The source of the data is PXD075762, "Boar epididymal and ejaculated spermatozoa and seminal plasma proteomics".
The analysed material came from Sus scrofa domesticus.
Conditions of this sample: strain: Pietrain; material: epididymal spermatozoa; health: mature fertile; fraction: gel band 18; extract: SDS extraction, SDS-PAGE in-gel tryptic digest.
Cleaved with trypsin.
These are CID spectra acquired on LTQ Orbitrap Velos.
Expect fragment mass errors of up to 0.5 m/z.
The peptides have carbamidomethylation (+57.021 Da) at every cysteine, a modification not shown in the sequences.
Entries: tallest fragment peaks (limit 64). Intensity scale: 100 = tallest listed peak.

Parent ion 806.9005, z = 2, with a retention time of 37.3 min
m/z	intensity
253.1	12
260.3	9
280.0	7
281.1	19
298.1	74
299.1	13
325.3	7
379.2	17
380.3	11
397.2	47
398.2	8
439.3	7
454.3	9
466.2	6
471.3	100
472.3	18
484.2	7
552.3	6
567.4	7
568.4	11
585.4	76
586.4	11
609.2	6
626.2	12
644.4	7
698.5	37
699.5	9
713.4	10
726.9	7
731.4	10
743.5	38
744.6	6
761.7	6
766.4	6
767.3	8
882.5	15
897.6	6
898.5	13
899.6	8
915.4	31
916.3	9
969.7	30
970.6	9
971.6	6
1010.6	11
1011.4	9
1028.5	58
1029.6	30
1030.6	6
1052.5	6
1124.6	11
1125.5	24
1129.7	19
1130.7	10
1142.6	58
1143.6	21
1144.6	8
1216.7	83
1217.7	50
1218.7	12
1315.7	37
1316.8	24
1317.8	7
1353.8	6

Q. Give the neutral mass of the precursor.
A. M = (m/z − 1.00728) × 2 = 1611.786 Da.

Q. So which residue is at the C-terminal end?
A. Lysine, written K.

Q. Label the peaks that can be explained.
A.
- 260.3: y2 +LK
- 471.3: y4 +PN
- 585.4: y5 +N
- 698.5: y6 +L
- 882.5: y8 +AL
- 969.7: y9 +S
- 1129.7: y10 +C
- 1216.7: y11 +S
- 1315.7: y12 +V
- 726.9: y13^2 +H
- 298.1: b2 +CH
- 397.2: b3 +V
- 484.2: b4 +S
- 644.4: b5 +C
- 731.4: b6 +S
- 915.4: b8 +AL
- 1028.5: b9 +L
- 1142.6: b10 +N
- 1353.8: b12 +PN
- 454.3: y4-NH3
- 567.4: y5-H2O
- 280.0: b2-H2O
- 281.1: b2-NH3
- 379.2: b3-H2O
- 466.2: b4-H2O
- 626.2: b5-H2O
- 713.4: b6-H2O
- 1010.6: b9-H2O
- 1124.6: b10-H2O
- 1125.5: b10-NH3
- 398.2: b3 M+1
- 472.3: y4 M+1
- 586.4: y5 M+1
- 699.5: y6 M+1
- 916.3: b8 M+1
- 970.6: y9 M+1
- 1011.4: b9-H2O M+1
- 1029.6: b9 M+1
- 1130.7: y10 M+1
- 1143.6: b10 M+1
- 1217.7: y11 M+1
- 1316.8: y12 M+1

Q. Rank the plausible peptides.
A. CHVSCSALLNPNLK (99%)